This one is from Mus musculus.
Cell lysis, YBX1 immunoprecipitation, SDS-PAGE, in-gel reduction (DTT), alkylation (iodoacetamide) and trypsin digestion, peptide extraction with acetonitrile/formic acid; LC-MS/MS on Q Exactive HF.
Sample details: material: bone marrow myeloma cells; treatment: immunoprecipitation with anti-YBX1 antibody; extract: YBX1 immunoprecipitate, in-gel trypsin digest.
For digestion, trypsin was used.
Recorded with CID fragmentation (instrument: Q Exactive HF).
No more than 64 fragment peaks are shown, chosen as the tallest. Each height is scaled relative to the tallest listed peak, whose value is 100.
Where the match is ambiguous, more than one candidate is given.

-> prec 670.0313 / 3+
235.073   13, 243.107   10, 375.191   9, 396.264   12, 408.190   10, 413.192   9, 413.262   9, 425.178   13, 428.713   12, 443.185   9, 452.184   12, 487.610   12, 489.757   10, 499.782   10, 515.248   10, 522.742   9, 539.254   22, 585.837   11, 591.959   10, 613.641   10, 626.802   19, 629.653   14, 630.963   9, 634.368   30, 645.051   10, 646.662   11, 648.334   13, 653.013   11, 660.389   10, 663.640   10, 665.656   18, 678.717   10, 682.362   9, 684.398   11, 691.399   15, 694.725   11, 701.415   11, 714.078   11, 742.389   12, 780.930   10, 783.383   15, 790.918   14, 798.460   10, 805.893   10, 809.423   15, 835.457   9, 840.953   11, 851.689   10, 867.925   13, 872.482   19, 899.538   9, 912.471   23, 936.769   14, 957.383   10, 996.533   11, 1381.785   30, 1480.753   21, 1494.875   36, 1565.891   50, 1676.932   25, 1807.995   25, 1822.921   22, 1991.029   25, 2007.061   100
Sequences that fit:
  EANQAINPK(cam)LLQLVEDR (confidence 35%)
Neutral mass: 2007.072 Da
Assignments: 425.18 b4-18; 443.19 b4; 585.84 y9^2+; 634.37 y10^2+; 691.40 y11^2+; 872.48 y7; 1381.79 y11; 1494.88 y12; 1565.89 y13; 1676.93 y14-17; 1808.00 y15